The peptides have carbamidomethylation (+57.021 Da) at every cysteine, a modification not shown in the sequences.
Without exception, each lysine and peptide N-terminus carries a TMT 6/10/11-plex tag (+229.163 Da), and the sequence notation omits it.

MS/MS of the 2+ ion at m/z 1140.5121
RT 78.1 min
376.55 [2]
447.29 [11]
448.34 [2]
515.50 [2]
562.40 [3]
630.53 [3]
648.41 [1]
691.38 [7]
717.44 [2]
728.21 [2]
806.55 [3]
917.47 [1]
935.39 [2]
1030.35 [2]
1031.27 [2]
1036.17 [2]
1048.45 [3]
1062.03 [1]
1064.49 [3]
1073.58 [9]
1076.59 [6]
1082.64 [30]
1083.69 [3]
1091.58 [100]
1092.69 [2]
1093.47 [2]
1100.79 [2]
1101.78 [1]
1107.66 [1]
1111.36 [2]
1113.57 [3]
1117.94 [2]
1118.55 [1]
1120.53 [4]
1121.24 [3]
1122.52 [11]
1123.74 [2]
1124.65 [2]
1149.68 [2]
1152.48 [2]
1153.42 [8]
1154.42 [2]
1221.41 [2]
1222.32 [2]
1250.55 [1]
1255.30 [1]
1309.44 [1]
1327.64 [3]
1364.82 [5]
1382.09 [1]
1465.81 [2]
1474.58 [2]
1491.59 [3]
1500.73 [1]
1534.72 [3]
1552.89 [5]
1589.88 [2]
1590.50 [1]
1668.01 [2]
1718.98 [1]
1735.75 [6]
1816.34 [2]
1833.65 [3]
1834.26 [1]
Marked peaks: y2 (447.29); y2 iso1 (448.34); y3 (562.40); b4-H3PO4 (630.53); y4 (691.38); b5-H3PO4 (717.44); b4 (728.21); y5 (806.55); y7 (1048.45); precursor-H3PO4^2 (1091.58); b8-H2O (1113.57); b10-H2O (1327.64); y10 (1364.82); b11 (1474.58); b12-H3PO4 (1491.59); y12-H2O (1534.72); y12 (1552.89); b14-H3PO4 (1735.75); b14 (1833.65)
Hits:
1. ES[+79.9663]SDSTNTTIEDEDAK (prob. 55%)
2. ESS[+79.9663]DSTNTTIEDEDAK (prob. 25%)
3. ESSDS[+79.9663]TNTTIEDEDAK (prob. 15%)
Localization is not certain.
From protein: Calcium/calmodulin-dependent protein kinase type II subunit beta (Camk2b, P28652)
Position in protein: 393-408
Species: Mus musculus

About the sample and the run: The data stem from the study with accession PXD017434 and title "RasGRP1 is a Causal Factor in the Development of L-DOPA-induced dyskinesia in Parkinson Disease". The specimen is from Mus musculus. Conditions of this sample: material: striatum; treatment: L-DOPA; extract: phosphopeptide enrichment (Fe-NTA). Protein digestion was performed with trypsin. Run on Orbitrap Fusion, fragmented with CID. Fragment m/z values are accurate only to about 0.5.